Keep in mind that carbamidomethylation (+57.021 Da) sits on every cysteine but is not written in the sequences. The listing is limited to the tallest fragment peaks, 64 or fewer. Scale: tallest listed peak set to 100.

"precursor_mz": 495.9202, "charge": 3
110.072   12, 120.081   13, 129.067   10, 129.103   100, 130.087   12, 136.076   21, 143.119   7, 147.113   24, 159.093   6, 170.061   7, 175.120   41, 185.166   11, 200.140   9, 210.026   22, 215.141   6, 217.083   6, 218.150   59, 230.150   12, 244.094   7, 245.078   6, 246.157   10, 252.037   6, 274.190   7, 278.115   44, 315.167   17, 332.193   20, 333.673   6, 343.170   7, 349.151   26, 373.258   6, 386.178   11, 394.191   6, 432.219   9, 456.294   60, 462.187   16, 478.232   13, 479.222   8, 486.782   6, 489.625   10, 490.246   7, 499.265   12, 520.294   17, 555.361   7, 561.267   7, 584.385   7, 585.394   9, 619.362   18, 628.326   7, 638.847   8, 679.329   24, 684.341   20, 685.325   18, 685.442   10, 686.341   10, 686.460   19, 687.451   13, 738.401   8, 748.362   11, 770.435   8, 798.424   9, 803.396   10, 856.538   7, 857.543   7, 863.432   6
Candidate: KWRPDLEEGEAR - 90%
Modified residues: none; Elemental formula: C64H100N20O21; Matched intensity: 12%
Ions assigned:
* 175.12 = y(1)
* 246.16 = y(2)
* 432.22 = y(4)
* 561.27 = y(5)
* 803.40 = y(7)
* 679.33 = y(11)^2
* 333.67 = b(5)-17^2
* 490.25 = precursor-17^3
* 159.09 = imm W
Likely also present: AGDEVM[Oxidation]VVR [z=2] - b(2) 129.07, b(3) 244.09, y(2) 274.19, y(3) 373.26, y(4) 520.29, y(5) 619.36, y(7) 863.43

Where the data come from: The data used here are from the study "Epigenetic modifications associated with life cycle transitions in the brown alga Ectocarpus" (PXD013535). Sample origin: Ectocarpus siliculosus. Recorded for this sample: strain: Ec32; material: histones from isolated nuclei; extract: acid-extracted histones, SDS-PAGE gel band, protease digest. Digestion: trypsin. Spectra were acquired by HCD fragmentation; the instrument was Q Exactive HF-X.